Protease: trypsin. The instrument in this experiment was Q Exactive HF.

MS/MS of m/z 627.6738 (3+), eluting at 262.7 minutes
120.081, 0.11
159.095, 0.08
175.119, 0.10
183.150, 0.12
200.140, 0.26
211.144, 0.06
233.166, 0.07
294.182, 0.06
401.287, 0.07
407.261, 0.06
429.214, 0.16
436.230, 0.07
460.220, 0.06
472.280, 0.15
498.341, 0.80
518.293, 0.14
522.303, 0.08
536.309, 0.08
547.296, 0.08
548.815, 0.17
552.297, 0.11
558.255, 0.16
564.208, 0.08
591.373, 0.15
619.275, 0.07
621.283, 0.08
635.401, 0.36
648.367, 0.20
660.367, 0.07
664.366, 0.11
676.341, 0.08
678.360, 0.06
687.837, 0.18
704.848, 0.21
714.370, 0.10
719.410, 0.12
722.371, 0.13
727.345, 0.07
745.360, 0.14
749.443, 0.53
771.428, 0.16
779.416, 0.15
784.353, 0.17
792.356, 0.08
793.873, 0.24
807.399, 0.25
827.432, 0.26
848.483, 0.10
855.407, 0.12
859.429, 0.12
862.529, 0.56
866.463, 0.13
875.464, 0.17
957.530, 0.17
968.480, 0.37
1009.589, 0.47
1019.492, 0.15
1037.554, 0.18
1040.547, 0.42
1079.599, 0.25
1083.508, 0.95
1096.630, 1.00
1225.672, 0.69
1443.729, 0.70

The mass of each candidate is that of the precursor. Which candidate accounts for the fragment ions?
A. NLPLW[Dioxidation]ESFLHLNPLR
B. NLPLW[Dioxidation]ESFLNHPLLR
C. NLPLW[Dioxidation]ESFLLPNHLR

B fits best. Matched b and y ions stand at 11 for A, 14 for B and 11 for C.

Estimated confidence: 0.90
Matched peaks: y1 at 175.119, y3 at 401.287, y4 at 498.341, y5 at 635.401, y6 at 749.443, y7 at 862.529, y8 at 1009.589, y9 at 1096.630, y9++ at 548.815, y10 at 1225.672, y11 at 1443.729, y11++ at 722.371, y13++ at 827.432, b8 at 1019.492, y9-NH3 at 1079.599, y14-NH3++ at 875.464, a2 at 200.140, LP-CO internal at 183.150, LP internal at 211.144, PLW[Dioxidation] internal at 429.214, PLW[Dioxidation]E internal at 558.255, PLW[Dioxidation]ESF internal at 792.356, immonium F at 120.081, immonium W at 159.095